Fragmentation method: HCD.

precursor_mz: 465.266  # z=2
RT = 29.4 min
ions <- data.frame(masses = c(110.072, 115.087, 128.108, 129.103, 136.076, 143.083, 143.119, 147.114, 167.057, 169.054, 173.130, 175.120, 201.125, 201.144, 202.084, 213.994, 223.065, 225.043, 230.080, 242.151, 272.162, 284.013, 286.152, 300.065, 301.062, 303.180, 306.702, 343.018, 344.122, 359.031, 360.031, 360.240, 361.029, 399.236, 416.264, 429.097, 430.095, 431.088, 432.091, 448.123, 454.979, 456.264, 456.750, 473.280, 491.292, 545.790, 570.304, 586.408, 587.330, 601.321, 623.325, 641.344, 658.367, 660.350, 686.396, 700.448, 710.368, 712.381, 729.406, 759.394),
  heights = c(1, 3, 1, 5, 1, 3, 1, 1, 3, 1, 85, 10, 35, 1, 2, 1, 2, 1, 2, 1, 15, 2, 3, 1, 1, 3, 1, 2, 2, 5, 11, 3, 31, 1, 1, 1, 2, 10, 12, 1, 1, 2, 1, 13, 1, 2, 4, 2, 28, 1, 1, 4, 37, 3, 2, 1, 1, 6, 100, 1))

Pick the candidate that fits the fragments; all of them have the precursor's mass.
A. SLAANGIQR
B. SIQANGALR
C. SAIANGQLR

A; SLAANGIQR.

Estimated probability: 0.99
Peaks accounted for:
mz,ion
729.406,y7
173.130,a2
658.367,y6
201.125,b2
587.330,y5
272.162,b3
175.120,y1
712.381,y7-NH3
570.304,y5-NH3
641.344,y6-NH3
303.180,y2
286.152,y2-NH3
115.087,AA-CO internal
143.083,AA internal
456.264,p-H2O(2+)
399.236,y3-NH3
416.264,y3
456.750,p-NH3(2+)
242.151,IQ internal